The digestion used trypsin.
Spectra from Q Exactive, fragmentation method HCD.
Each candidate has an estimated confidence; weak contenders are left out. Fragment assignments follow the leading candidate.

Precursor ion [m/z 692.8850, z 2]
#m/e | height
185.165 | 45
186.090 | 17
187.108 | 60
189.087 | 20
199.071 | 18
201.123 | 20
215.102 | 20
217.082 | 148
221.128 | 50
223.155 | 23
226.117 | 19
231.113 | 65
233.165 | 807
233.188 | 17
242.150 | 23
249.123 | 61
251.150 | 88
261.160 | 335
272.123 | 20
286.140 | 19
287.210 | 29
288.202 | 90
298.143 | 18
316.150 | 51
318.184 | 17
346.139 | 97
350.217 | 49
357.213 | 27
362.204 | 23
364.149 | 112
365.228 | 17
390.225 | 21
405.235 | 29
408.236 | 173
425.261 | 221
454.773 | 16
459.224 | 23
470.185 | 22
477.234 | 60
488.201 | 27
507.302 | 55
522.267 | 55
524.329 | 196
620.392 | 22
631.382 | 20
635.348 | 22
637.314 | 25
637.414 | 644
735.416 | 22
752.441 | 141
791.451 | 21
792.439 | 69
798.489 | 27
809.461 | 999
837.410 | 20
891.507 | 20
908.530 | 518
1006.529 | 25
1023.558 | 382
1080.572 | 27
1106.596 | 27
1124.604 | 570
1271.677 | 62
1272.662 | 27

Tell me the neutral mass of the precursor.
The neutral mass is 1383.755 Da, from (m/z − 1.00728) × 2.

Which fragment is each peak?
y2 +LR (288.20), y3 +H (425.26), y4 +V (524.33), y5 +L (637.41), y6 +D (752.44), y7 +G (809.46), y7++ (405.24), y8 +V (908.53), y8++ (454.77), y9 +D (1023.56), y10 +T (1124.60), y11 +F (1271.68), b2 +LF (261.16), b3 +T (362.20), b4 +D (477.23), y3-NH3 (408.24), y4-NH3 (507.30), y5-NH3 (620.39), y6-NH3 (735.42), y7-H2O (791.45), y7-NH3 (792.44), y8-NH3 (891.51), y9-NH3 (1006.53), y10-H2O (1106.60), b4-H2O (459.22), a2 (233.17), DV-CO internal (187.11), TD-CO internal (189.09), TD-H2O internal (199.07), DV internal (215.10), TD internal (217.08), FT-CO internal (221.13), HL-CO internal (223.16), FT-H2O internal (231.11), FT internal (249.12), HL internal (251.15), DVG internal (272.12), GDL internal (286.14), TDV internal (316.15), FTD-H2O internal (346.14), LVH internal (350.22), FTD internal (364.15)

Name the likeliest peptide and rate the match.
{"LFTDVGDLVHLR": "near certain"}

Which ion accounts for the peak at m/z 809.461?
m/z 809.461 = y7; the last 7 residues (GDLVHLR), charge 1+.

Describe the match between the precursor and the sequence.
The deviation from the calculated m/z of 692.8828 is +3.2 ppm.

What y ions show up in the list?
y2, y3, y4, y5, y6, y7, y8, y9, y10 and y11.